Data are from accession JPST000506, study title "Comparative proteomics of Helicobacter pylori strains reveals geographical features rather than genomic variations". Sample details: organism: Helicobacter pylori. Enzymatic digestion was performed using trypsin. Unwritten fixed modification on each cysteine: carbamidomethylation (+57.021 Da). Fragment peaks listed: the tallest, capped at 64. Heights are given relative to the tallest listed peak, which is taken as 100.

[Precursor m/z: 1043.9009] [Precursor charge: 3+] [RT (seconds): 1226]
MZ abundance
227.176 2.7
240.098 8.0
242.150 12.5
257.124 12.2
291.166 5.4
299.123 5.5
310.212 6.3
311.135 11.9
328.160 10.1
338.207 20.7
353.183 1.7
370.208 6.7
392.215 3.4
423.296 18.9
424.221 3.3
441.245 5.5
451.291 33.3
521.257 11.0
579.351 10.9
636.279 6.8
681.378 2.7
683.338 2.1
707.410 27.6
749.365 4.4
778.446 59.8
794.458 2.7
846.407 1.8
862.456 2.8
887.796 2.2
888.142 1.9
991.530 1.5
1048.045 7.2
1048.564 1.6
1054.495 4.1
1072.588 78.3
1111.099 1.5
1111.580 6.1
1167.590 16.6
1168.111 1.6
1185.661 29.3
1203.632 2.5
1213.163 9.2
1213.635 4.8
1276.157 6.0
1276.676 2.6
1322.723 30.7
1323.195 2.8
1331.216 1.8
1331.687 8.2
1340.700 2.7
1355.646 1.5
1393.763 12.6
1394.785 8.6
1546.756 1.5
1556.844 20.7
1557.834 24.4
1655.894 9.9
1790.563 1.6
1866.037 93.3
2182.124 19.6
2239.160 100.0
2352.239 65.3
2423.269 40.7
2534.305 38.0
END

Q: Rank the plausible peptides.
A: {"(pyro)-QILIQQALGSNDPIVYAHLPIILDETSGK": 0.99}

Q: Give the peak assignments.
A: 227.176 (int(IL)), 242.150 (int(IQ)), 257.124 (int(QQ)), 291.166 (y3), 310.212 (a3), 328.160 (int(QQA)), 338.207 (b3), 370.208 (int(IQQ)), 392.215 (y4), 423.296 (a4), 441.245 (int(IQQA)), 451.291 (b4), 521.257 (y5), 579.351 (b5), 636.279 (y6), 681.378 (int(PIILDE)), 707.410 (b6), 749.365 (y7), 778.446 (b7), 862.456 (y8), 1048.045 (y19²⁺), 1072.588 (y10), 1111.580 (y21-NH3²⁺), 1168.111 (y22-NH3²⁺), 1185.661 (y11), 1203.632 (y23-NH3²⁺), 1276.157 (y24²⁺), 1322.723 (y12), 1331.216 (y25-H2O²⁺), 1331.687 (y25-NH3²⁺), 1393.763 (y13), 1556.844 (y14), 1655.894 (y15), 1866.037 (y17), 2182.124 (y20), 2239.160 (y21), 2352.239 (y22), 2423.269 (y23), 2534.305 (y24-NH3)

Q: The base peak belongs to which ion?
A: The peak at m/z 2239.160 is assigned to y21, which represents the last 21 residues (GSNDPIVYAHLPIILDETSGK), charge 1+.

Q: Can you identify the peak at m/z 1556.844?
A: m/z 1556.844 corresponds to y14, i.e. the last 14 residues (YAHLPIILDETSGK), charge 1+.

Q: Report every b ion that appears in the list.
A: b3, b4, b5, b6 and b7.

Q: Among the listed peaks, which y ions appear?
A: y3, y4, y5, y6, y7, y8, y10, y11, y12, y13, y14, y15, y17, y19, y20, y21, y22, y23 and y24.